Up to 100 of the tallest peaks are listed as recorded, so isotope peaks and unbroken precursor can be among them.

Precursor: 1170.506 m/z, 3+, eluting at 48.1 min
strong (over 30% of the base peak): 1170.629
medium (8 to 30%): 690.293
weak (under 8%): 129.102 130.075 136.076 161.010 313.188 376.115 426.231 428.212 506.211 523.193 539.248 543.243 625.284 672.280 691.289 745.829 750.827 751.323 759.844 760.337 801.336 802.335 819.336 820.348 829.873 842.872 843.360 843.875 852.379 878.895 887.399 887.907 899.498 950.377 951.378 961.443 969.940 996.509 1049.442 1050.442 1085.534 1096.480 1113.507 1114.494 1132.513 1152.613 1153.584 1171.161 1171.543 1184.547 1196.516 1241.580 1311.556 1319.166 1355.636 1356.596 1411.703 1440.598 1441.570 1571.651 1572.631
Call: QLMDHPDYLAGNYTTAFMEDFVMEPSKDDE
Probability correct: 0.90
Chemical formula: C153H221N35O54S3; Matched intensity: 28%; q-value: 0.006; Protein match: Biotin carboxylase (Celly_1266, F0RGR5); Organism: Cellulophaga lytica; Measured neutral mass: 3508.496 Da
Peak identities:
m/z 506.211: y4
m/z 690.293: y6
m/z 819.336: y7
m/z 950.377: y8
m/z 1049.442: y9
m/z 1196.516: y10
m/z 1311.556: y11
m/z 1440.598: y12
m/z 1571.651: y13
m/z 625.284: b5
m/z 1113.507: b9
m/z 1184.547: b10
m/z 1241.580: b11
m/z 1355.636: b12
m/z 759.844: b13^2
m/z 969.940: b17^2
m/z 672.280: y6-H2O
m/z 801.336: y7-H2O
m/z 1096.480: b9-NH3
m/z 750.827: b13-H2O^2
m/z 751.323: b13-NH3^2
m/z 852.379: b15-NH3^2
m/z 887.399: b16-H2O^2
m/z 961.443: b17-NH3^2
m/z 313.188: internal PSK
m/z 543.243: internal PSKDD
m/z 136.076: Y immonium
m/z 802.335: y7-H2O+i
m/z 887.907: b16-H2O^2+i
m/z 951.378: y8+i
m/z 1050.442: y9+i

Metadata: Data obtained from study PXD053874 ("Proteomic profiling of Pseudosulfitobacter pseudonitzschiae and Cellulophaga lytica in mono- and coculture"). The study's record names Cellulophaga lytica and Pseudosulfitobacter pseudonitzschiae. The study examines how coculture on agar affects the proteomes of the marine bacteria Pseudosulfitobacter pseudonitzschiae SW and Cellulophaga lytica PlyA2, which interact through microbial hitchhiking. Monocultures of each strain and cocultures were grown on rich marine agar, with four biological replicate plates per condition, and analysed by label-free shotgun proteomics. Sample conditions: material: cells from agar colonies; medium: RMAR agar (1.2% agar). Enzyme used for proteolysis: trypsin. Note that the data were acquired on Orbitrap Exploris 480 with HCD fragmentation.